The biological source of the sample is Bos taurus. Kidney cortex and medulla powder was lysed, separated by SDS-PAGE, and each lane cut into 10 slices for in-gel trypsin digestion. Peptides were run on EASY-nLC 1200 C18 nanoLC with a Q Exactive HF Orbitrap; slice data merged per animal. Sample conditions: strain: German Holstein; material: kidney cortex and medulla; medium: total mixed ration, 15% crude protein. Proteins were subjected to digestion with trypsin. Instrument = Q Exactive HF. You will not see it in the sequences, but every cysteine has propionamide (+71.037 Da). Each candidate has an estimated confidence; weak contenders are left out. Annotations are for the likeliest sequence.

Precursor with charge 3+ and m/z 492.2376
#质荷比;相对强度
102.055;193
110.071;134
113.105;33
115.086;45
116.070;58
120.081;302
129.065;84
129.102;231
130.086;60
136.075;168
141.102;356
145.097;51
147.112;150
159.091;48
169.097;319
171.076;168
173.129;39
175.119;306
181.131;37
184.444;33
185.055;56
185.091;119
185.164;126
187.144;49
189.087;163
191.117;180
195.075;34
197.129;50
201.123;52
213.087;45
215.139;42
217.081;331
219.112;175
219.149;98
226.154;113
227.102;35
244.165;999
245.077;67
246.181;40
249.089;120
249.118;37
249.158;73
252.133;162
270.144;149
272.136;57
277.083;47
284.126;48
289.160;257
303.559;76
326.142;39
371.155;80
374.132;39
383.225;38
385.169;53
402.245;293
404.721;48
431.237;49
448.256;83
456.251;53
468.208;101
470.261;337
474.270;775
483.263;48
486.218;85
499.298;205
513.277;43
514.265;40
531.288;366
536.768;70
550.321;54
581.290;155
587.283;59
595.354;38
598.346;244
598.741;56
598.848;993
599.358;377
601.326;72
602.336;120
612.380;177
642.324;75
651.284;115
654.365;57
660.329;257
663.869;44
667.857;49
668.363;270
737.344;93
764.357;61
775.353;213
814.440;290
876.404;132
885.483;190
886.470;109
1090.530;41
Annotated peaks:
175.119 → y1 +R
289.160 → y2 +N
402.245 → y3 +I
531.288 → y4 +E
660.329 → y5 +E
775.353 → y6 +D
876.404 → y7 +T
1090.530 → y9 +TL
581.290 → y10 2+ +A
217.081 → b2 +TD
385.169 → b4 +PA
486.218 → b5 +T
272.136 → y2-NH3
513.277 → y4-H2O
514.265 → y4-NH3
642.324 → y5-H2O
536.768 → y9-H2O 2+
468.208 → b5-H2O
189.087 → a2
252.133 → internal PAT-H2O
270.144 → internal PAT
383.225 → internal PATL
102.055 → imm E
Possible sequences:
* TDPATLTDEEINR	99%
Modifications: none
Mass error: -2.5 ppm
Bond coverage: 11 of 12
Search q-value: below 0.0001
Protein's organism: Bos taurus
Neutral mass: 1473.691 Da
Order not shown by the fragments: T1-D2